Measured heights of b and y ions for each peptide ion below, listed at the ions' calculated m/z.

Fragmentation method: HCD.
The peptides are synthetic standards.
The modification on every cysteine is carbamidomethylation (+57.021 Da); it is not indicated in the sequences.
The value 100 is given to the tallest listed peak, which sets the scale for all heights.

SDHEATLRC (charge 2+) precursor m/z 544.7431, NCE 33
179.0485|6 <y1>
335.1496|6 <y2>
340.1252|34 <b3>
443.7136|100 <y7^2>
448.2337|4 <y3>
455.7225|13 <b8^2>
469.1678|23 <b4>
501.2271|13 <y8^2>
540.2049|7 <b5>
549.2814|14 <y4>
620.3185|60 <y5>
749.3610|56 <y6>
886.4200|6 <y7>

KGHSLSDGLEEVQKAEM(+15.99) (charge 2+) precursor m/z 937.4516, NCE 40
166.0532|100 <y1>
186.1237|15 <b2>
295.0958|15 <y2>
323.1826|43 <b3>
410.2146|17 <b4>
448.2352|13 <b9^2>
494.2279|40 <y4>
523.2987|23 <b5>
577.2778|28 <b11^2>
610.3307|17 <b6>
725.3577|34 <b7>
782.3792|26 <b8>
895.4632|28 <b9>
1024.5059|21 <b10>
1153.5483|49 <b11>
1252.6168|21 <b12>

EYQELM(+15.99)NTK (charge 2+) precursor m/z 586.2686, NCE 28
147.1128|15 <y1>
248.1605|20 <y2>
293.1132|19 <b2>
311.6651|8 <y5^2>
362.2034|51 <y3>
421.1718|12 <b3>
440.2157|26 <y7^2>
509.2388|86 <y4>
521.7473|10 <y8^2>
550.2144|5 <b4>
622.3229|84 <y5>
663.2985|1 <b5>
751.3655|100 <y6>
879.4241|43 <y7>

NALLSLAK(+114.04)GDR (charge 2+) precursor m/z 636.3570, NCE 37
175.1190|15 <y1>
186.0873|35 <b2>
290.1459|1 <y2>
299.1714|46 <b3>
347.1674|10 <y3>
412.2554|2 <b4>
487.2749|1 <y8^2>
589.3052|12 <y4>
660.3423|30 <y5>
773.4265|24 <y6>
860.4584|100 <y7>
973.5425|76 <y8>
1086.6266|20 <y9>

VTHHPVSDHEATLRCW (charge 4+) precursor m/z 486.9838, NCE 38
201.1234|10 <b2>
205.0972|6 <y1>
238.1242|1 <b4^2>
286.6506|1 <b5^2>
336.1848|2 <b6^2>
337.4983|5 <b9^3>
338.1823|25 <b3>
365.1278|22 <y2>
380.5125|4 <b10^3>
437.2143|8 <b8^2>
475.2412|18 <b4>
505.7438|10 <b9^2>
521.2289|31 <y3>
536.7533|26 <y8^2>
570.2651|3 <b10^2>
582.2706|3 <y14^3>
594.2667|8 <y9^2>
634.3130|34 <y4>
637.7828|22 <y10^2>
687.3170|16 <y11^2>
735.3607|65 <y5>
735.8433|57 <y12^2>
804.3728|10 <y13^2>
806.3978|100 <y6>
873.4213|10 <b8>
935.4404|54 <y7>
1072.4993|21 <y8>
1187.5262|5 <y9>
1274.5582|17 <y10>
1373.6267|6 <y11>
1470.6794|4 <y12>